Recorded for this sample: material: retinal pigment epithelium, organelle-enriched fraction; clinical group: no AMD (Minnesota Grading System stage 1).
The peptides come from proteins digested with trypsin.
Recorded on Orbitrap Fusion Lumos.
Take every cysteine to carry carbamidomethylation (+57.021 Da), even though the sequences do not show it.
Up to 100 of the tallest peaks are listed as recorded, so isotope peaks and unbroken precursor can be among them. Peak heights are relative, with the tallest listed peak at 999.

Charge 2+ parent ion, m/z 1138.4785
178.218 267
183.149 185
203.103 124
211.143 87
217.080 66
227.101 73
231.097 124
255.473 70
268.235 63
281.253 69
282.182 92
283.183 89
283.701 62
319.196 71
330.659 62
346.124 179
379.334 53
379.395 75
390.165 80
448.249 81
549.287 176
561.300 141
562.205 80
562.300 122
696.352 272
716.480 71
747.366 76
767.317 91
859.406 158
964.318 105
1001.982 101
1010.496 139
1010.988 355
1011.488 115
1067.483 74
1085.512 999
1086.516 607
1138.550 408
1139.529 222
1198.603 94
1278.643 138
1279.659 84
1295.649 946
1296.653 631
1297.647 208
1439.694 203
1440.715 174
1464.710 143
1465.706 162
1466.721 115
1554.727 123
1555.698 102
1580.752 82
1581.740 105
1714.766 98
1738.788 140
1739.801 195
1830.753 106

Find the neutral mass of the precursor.
Using (m/z − 1.00728) × 2, the mass is 2274.942 Da.

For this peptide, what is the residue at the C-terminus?
Lysine, i.e. K.

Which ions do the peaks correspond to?
int PL-CO (183.149); a2 (203.103); int PL (211.143); int DT (217.080); int PE (227.101); b2 (231.097); y3 (319.196); b3 (346.124); int PEY (390.165); y4 (448.249); y5 (549.287); b5 (562.205); y6 (696.352); int PLPEYF (747.366); y7 (859.406); y9-H2O (1067.483); y9 (1085.512); y9 iso1 (1086.516); y10 (1198.603); y11-NH3 (1278.643); y11 (1295.649); y11 iso1 (1296.653); y11 iso2 (1297.647); y13 (1439.694); y14 (1554.727); y15 (1714.766)

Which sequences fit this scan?
TEDTDCDGSPLPEYFTEATK 0.99

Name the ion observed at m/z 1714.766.
The ion observed at m/z 1714.766 is y15. It represents the last 15 residues (CDGSPLPEYFTEATK), charge 1+.

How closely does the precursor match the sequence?
Since the calculated m/z is 1138.4810, the error works out to -2.2 ppm.

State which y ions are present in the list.
y3, y4, y5, y6, y7, y9, y10, y11, y13, y14 and y15.

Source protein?
Tyrosine-protein phosphatase non-receptor type 13 (PTPN13, Q12923), residues 2099 to 2118.